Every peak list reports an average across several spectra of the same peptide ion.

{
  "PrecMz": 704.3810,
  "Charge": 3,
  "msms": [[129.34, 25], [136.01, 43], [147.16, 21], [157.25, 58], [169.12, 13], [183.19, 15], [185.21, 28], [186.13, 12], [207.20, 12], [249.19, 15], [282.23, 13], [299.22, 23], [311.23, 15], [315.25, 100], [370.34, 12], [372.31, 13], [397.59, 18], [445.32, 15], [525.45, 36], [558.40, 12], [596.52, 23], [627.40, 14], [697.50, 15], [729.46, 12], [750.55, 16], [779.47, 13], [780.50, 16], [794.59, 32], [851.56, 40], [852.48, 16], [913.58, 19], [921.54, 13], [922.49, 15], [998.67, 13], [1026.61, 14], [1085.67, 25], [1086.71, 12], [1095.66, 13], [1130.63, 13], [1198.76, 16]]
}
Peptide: ALNAVSGHYISFGPTAPIPAK - 0.99
Modified residues: none; Chemical formula: C98H151N25O27; Monoisotopic mass: 2110.1211 Da; Backbone bonds with an ion: 13 of 20
Interpreted peaks:
ion	m/z
y(1) +K	147.16
y(3) +PA	315.25
y(5) +PI	525.45
y(6) +A	596.52
y(7) +T	697.50
y(8) +P	794.59
y(9) +G	851.56
y(10) +F	998.67
y(11) +S	1085.67
y(12) +I	1198.76
b(2) +AL	185.21
b(3) +N	299.22
b(4) +A	370.34
b(9)	913.58
b(10) +I	1026.61
b(3)-NH3	282.23
b(11)-H2O	1095.66
a(2)	157.25
Y immonium	136.01
y(9) isotope	852.48
y(11) isotope	1086.71

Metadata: Organism: Zea mays. Fragmentation | HCD. The fragment scans are low resolution (about ±0.5 m/z).